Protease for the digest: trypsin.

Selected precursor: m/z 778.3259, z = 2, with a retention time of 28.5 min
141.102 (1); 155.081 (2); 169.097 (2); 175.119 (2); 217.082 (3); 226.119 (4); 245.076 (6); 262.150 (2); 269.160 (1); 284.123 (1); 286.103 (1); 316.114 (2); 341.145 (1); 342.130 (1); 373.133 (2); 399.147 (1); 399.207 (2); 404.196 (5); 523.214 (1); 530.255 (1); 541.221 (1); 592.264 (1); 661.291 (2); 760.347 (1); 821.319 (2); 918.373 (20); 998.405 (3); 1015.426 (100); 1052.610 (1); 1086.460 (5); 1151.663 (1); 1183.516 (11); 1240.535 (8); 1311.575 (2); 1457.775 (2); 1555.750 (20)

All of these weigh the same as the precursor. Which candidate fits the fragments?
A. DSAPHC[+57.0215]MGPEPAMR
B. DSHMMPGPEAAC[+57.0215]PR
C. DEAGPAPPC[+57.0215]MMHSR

Candidate C. For the b and y ions, the match counts are 1 for A, 1 for B and 17 for C.

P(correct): 0.99
Peaks accounted for:
- 175.119: y1
- 262.150: y2
- 399.207: y3
- 530.255: y4
- 661.291: y5
- 821.319: y6
- 918.373: y7
- 1015.426: y8
- 1086.460: y9
- 1183.516: y10
- 592.264: y10++
- 1240.535: y11
- 1311.575: y12
- 245.076: b2
- 316.114: b3
- 373.133: b4
- 541.221: b6
- 998.405: y8-NH3
- 523.214: b6-H2O
- 217.082: a2
- 141.102: internal-PA-CO
- 155.081: internal-GP
- 169.097: internal-PA
- 226.119: internal-AGP